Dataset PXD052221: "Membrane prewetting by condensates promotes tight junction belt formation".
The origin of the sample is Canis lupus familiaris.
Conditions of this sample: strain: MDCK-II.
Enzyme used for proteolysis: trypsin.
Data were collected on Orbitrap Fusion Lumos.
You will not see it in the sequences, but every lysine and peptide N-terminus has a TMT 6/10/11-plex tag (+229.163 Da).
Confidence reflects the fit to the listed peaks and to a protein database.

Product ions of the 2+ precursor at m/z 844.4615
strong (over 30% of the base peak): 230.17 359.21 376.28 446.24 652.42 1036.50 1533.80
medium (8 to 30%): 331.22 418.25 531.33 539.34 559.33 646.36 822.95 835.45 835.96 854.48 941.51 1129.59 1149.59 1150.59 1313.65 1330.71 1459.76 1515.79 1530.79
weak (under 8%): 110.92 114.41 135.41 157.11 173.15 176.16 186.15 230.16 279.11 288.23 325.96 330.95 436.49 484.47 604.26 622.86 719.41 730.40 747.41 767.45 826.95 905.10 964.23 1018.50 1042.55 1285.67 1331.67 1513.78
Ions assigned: y1 +K 376.28; y2 +Y 539.34; y3 +L 652.42; y4 +D 767.45; y5 +S 854.48; y6 +S 941.51; y7 +T 1042.55; y8 +S 1129.59; b1 +E 359.21; b2 +S 446.24; b3 +L 559.33; b4 +S 646.36; b5 +T 747.41; b8 +SSD 1036.50; b9 +L 1149.59; b8-H2O 1018.50; a1 331.22; a2 418.25; a3 531.33; a5 719.41; cleaved tag 230.17
Rank 1: ESLSTSSDLYK (very high, 99%)
Monoisotopic mass: 1686.9082 Da | Error: +0.2 ppm | Share of listed intensity explained: 64% | Bonds covered: 10 of 10 | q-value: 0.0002 | Source protein: Pumilio RNA binding family member 2 (PUM2, A0A8C0SKP0) | Protein positions: 615-625 | Organism: Canis lupus | Order not fixed by the main ion series: none